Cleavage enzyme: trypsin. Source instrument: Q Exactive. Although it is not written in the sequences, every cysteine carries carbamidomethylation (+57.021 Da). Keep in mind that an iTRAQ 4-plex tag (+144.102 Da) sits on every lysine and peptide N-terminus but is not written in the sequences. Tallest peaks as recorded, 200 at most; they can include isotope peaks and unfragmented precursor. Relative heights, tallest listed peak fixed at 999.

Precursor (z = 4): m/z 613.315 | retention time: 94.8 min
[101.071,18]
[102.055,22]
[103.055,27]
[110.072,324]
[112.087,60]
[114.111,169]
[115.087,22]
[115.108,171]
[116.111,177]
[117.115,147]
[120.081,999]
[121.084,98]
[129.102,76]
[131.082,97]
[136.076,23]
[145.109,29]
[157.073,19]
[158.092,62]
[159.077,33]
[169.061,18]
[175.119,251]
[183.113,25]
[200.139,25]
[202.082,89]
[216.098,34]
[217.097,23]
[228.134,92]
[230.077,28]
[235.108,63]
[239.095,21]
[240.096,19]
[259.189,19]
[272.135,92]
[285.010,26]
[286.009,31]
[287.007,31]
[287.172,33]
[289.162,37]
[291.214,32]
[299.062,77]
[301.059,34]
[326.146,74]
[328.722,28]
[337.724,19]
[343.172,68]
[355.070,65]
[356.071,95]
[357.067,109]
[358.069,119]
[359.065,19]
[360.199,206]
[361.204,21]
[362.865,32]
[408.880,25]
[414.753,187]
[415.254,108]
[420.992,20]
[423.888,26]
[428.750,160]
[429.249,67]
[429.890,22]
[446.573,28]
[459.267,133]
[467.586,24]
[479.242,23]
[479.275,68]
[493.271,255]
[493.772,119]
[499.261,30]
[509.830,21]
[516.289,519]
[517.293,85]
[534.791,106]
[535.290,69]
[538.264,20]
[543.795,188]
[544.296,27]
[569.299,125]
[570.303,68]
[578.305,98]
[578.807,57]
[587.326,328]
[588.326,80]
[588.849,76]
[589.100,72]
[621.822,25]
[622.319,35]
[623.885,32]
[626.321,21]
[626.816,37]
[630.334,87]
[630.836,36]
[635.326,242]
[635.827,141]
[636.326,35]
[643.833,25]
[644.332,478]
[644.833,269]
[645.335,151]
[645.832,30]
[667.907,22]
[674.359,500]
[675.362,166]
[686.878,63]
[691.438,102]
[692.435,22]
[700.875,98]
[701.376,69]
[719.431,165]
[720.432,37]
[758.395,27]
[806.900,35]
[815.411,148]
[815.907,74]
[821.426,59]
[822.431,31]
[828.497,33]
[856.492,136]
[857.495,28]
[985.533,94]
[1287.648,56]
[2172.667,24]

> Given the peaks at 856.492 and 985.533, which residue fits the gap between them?
The observed gap, 129.041, agrees with the residue mass of glutamate (E), 129.043.

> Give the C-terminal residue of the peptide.
Arginine, written R.

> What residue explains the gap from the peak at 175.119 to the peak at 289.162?
Spacing 114.043 -> asparagine (N), residue mass 114.043.

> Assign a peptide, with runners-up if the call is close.
RLTGFHETSNINDFSAGVANR
Probability: 99%
Alternatives: -

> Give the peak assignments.
| m/z | ion |
|---|---|
| 175.12 | y1 +R |
| 289.16 | y2 +N |
| 360.20 | y3 +A |
| 459.27 | y4 +V |
| 516.29 | y5 +G |
| 587.33 | y6 +A |
| 674.36 | y7 +S |
| 821.43 | y8 +F |
| 538.26 | y20++++ |
| 719.43 | b5 |
| 856.49 | b6 +H |
| 428.75 | b6++ |
| 985.53 | b7 +E |
| 493.27 | b7++ |
| 543.80 | b8++ +T |
| 362.87 | b8+++ |
| 1287.65 | b10 +SN |
| 644.33 | b10++ |
| 429.89 | b10+++ |
| 700.88 | b11++ +I |
| 467.59 | b11+++ |
| 815.41 | b13++ +ND |
| 158.09 | y1-NH3 |
| 272.14 | y2-NH3 |
| 343.17 | y3-NH3 |
| 499.26 | y5-NH3 |
| 534.79 | b8-H2O++ |
| 578.31 | b9-H2O++ |
| 635.33 | b10-H2O++ |
| 806.90 | b13-NH3++ |
| 691.44 | a5 |
| 828.50 | a6 |
| 131.08 | int. TG-CO |
| 159.08 | int. TG |
| 200.14 | int. NI-CO |
| 202.08 | int. SN |
| 216.10 | int. SAG |
| 217.10 | int. FS-H2O |
| 228.13 | int. NI |
| 230.08 | int. ND |
| 235.11 | int. FS |
| 102.06 | imm E |
| 110.07 | imm H |
| 112.09 | imm R-NH3 |
| 120.08 | imm F |
| 145.11 | cleaved tag |
| 114.11 | reporter ion |
| 115.11 | reporter ion |
| 116.11 | reporter ion |
| 117.12 | reporter ion |
| 121.08 | imm F iso1 |
| 361.20 | y3 iso1 |
| 429.25 | b6++ iso1 |
| 493.77 | b7++ iso1 |
| 517.29 | y5 iso1 |
| 535.29 | b8-H2O++ iso1 |
| 544.30 | b8++ iso1 |
| 578.81 | b9-H2O++ iso1 |
| 588.33 | y6 iso1 |
| 635.83 | b10-H2O++ iso1 |
| 636.33 | b10-H2O++ iso2 |
| 644.83 | b10++ iso1 |
| 645.34 | b10++ iso2 |
| 645.83 | b10++ iso3 |
| 675.36 | y7 iso1 |
| 692.44 | a5 iso1 |
| 701.38 | b11++ iso1 |
| 720.43 | b5 iso1 |
| 815.91 | b13++ iso1 |
| 822.43 | y8 iso1 |
| 857.50 | b6 iso1 |